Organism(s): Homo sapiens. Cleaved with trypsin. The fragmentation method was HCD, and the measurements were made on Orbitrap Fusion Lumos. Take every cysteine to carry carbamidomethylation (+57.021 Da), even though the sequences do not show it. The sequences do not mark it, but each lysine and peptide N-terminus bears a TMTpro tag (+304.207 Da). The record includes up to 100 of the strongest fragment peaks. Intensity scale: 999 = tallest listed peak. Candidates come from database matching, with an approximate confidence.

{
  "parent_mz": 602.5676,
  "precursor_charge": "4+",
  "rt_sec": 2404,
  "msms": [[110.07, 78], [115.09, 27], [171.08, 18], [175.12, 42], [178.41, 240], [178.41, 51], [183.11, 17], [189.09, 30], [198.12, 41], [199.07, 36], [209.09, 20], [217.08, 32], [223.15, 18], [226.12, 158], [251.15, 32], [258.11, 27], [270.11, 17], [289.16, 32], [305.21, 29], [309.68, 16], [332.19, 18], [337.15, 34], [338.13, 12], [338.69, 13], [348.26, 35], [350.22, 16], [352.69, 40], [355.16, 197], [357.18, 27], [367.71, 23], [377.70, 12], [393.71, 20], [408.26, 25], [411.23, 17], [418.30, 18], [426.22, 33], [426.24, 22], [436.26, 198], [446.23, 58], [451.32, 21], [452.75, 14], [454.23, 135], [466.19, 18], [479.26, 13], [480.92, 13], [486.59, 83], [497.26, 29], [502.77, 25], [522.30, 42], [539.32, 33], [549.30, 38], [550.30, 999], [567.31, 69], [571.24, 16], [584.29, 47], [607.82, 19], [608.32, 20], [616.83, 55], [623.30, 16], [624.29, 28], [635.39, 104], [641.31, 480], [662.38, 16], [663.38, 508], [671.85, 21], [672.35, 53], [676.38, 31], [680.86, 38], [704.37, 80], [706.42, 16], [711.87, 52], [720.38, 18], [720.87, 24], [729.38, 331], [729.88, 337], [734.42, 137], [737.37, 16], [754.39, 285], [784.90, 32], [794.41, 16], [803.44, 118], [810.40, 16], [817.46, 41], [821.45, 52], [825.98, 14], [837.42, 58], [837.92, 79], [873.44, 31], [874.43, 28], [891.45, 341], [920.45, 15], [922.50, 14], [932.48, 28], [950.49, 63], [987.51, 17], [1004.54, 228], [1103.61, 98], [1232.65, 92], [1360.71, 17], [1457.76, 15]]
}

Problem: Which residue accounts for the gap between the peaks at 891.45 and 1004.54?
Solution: A gap of 113.09 fits leucine or isoleucine (L/I), residue mass 113.08.

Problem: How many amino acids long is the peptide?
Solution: 19 residues long.

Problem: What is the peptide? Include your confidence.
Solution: MNLASEPQEVLHIGSAHNR (0.99)

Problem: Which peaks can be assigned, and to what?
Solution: H immonium at 110.07 | y1 at 175.12 | int(SE-CO) at 189.09 | int(PQ-CO) at 198.12 | int(SE-H2O) at 199.07 | int(SE) at 217.08 | int(LH-CO) at 223.15 | int(PQ) at 226.12 | int(LH) at 251.15 | int(QE) at 258.11 | y2 at 289.16 | cleaved tag at 305.21 | int(EPQ-H2O) at 337.15 | int(VLH) at 350.22 | int(EPQ) at 355.16 | int(QEV) at 357.18 | y7++ at 377.70 | a1 at 408.26 | y3 at 426.22 | b1 at 436.26 | y8++ at 446.23 | int(PQEV) at 454.23 | int(EVLH) at 479.26 | y13+++ at 486.59 | y4 at 497.26 | y9++ at 502.77 | a2 at 522.30 | b2 at 550.30 | int(PQEVL) at 567.31 | y5 at 584.29 | y11-H2O++ at 607.82 | y11-H2O++ 13C at 608.32 | y11++ at 616.83 | y6-H2O at 623.30 | y6-NH3 at 624.29 | a3 at 635.39 | y6 at 641.31 | b3 at 663.38 | y12-H2O++ at 671.85 | y12-NH3++ at 672.35 | y12++ at 680.86 | int(PQEVLH) at 704.37 | a4 at 706.42 | y13-H2O++ at 720.38 | y13-NH3++ at 720.87 | y13++ at 729.38 | y13++ 13C at 729.88 | b4 at 734.42 | y7-NH3 at 737.37 | y7 at 754.39 | y14-H2O++ at 784.90 | b5-H2O at 803.44 | b5 at 821.45 | y15++ at 837.42 | y15++ 13C at 837.92 | y8-H2O at 873.44 | y8-NH3 at 874.43 | y8 at 891.45 | a6 at 922.50 | b6-H2O at 932.48 | b6 at 950.49 | y9-NH3 at 987.51 | y9 at 1004.54 | y10 at 1103.61 | y11 at 1232.65 | y12 at 1360.71 | y13 at 1457.76